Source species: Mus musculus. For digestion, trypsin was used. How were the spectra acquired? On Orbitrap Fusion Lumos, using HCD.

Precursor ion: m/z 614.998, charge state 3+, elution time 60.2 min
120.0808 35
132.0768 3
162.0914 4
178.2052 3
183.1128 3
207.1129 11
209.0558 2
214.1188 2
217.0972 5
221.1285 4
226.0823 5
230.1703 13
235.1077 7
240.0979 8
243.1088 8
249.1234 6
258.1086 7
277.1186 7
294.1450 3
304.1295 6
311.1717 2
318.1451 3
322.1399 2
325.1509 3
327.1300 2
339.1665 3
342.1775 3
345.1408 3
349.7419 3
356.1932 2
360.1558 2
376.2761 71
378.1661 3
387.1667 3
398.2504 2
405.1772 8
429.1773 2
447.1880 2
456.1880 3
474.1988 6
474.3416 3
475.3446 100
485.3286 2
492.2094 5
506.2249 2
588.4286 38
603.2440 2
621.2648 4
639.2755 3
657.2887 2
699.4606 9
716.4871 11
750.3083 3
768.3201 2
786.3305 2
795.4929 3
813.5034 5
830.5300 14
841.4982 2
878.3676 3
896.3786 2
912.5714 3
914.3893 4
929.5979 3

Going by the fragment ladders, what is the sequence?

The precursor sits at m/z 614.998 with charge 3+, so the neutral mass is 1841.972 Da.

y ions read from the C-terminal end; the starting point is water plus a proton (19.018):
y1 376.2761: +357.2583 = K(+229.16)
y2 475.3446: +99.0685 = V
y3 588.4286: +113.0840 = L/I
y4 716.4871: +128.0585 = Q
y5 830.5300: +114.0429 = N
y6 929.5979: +99.0679 = V
Gap between the last y ion and the whole peptide (MH+): 913.38 = an unassigned stretch

For the b series, read from the N-terminus and start from a proton (1.007):
b2 235.1077: +234.1004 = a gap consistent with A + Y, or F + S, or H + P
b3 322.1399: +87.0322 = S
b? 657.2887: +335.1488 = an unassigned stretch
b? 786.3305: +129.0418 = E
b? 914.3893: +128.0588 = Q

What the steps support is (234.1004 Da)S(335.1488 Da)EQVNQLVK(tmt); they leave the rest open. Each L may be isoleucine.

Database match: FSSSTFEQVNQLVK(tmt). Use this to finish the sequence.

FS accounts for the 234.1004 gap (calc. 234.100).
STF accounts for the 335.1488 gap (calc. 335.148).
Peptide mass: 1841.973 Da (calculated).

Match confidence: confident, 99%
Fragment assignments:
120.0808,F immonium
207.1129,a2
214.1188,int VN
217.0972,b2-H2O
221.1285,int TF-CO
230.1703,intact tag
235.1077,b2
240.0979,int EQ-H2O
243.1088,int NQ
249.1234,int TF
258.1086,int EQ
277.1186,int FE
294.1450,a3
304.1295,b3-H2O
322.1399,b3
342.1775,int QVN
356.1932,int NQL
360.1558,int TFE-H2O
376.2761,y1
378.1661,int TFE
387.1667,int FEQ-H2O
405.1772,int FEQ
475.3446,y2
492.2094,b5-H2O
506.2249,int TFEQ
588.4286,y3
639.2755,b6-H2O
657.2887,b6
699.4606,y4-NH3
716.4871,y4
768.3201,b7-H2O
786.3305,b7
813.5034,y5-NH3
830.5300,y5
896.3786,b8-H2O
912.5714,y6-NH3
914.3893,b8
929.5979,y6